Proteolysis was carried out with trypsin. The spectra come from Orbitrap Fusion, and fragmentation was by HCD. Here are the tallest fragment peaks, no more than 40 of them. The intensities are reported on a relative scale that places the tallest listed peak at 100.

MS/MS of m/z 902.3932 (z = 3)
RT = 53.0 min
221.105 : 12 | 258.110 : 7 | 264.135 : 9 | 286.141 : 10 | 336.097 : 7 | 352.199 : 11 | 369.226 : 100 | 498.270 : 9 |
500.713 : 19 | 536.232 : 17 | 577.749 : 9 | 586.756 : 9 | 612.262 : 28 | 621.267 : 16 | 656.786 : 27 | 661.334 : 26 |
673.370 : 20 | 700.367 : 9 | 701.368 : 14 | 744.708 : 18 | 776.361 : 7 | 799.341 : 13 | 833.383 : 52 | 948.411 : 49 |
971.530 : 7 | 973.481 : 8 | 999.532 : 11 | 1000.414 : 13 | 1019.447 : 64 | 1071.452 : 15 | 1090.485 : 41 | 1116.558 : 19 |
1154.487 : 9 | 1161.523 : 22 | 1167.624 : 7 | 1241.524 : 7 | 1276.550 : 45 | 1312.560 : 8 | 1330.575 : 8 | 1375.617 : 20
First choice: APS(+79.97)PPPTASGGATSAVDAAADGDYEPPR
Match probability: 0.90
Alternatives: none
Molecular formula: C111H170N31O46P
Calculated mass: 2704.1654 Da
Share of listed intensity explained: 70%
Bond coverage: 15 of 27
Precursor neutral mass: 2704.158 Da
Identified fragments:
369.226  y3
1019.447  y9
833.383  y7
948.411  y8
1276.550  y12
1090.485  y10
661.334  y5
1161.523  y11
1375.617  y13
1071.452  b12
701.368  b8-H3PO4
1000.414  b11
799.341  b8
352.199  y3-NH3
286.141  int AVD
1154.487  b13-H2O
498.270  y4
1330.575  b15
973.481  b12-H3PO4
1312.560  b15-H2O
776.361  y6
1241.524  b14-H2O
258.110  int DAA
336.097  b3